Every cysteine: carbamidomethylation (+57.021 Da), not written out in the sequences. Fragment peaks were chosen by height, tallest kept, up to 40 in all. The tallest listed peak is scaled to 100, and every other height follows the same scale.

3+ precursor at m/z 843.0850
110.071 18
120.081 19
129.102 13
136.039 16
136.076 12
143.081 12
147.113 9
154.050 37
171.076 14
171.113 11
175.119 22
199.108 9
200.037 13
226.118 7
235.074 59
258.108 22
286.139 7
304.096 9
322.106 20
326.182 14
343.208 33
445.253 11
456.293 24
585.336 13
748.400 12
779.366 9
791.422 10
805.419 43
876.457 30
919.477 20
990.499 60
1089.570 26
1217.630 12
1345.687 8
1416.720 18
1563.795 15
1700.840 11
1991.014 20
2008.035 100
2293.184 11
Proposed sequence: SM(ox)SPTPPLHFAQQVNAGYEIPAR - very strong
Calculated monoisotopic mass: 2526.2325 Da
Explained intensity: 82%
Cleavages seen: 17 of 22
Ion assignments:
Imm-H: 110.07
Imm-F: 120.08
Imm-Y: 136.08
b2-CH4SO: 171.08
int PT-CO: 171.11
y1: 175.12
int PT: 199.11
b2: 235.07
b3-CH4SO: 258.11
int SPT: 286.14
b3-H2O: 304.10
b3: 322.11
y3-NH3: 326.18
y3: 343.21
int PPLH: 445.25
y4: 456.29
y5: 585.34
y6: 748.40
y7: 805.42
y8: 876.46
y9: 990.50
y10: 1089.57
y11: 1217.63
y12: 1345.69
y13: 1416.72
y14: 1563.80
y15: 1700.84
y18-NH3: 1991.01
y18: 2008.04
y21: 2293.18

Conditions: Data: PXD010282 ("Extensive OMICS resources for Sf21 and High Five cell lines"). The study's record names Spodoptera frugiperda and Trichoplusia ni. Sample conditions: strain: Sf21; material: cells; extract: tryptic peptides, high pH reversed-phase prefractionated; method: MaxQuant Andromeda peak list, HCD FTMS. Protease for the digest: trypsin. Multiply charged fragments may be listed at their singly charged m/z, since the data were charge-deconvoluted.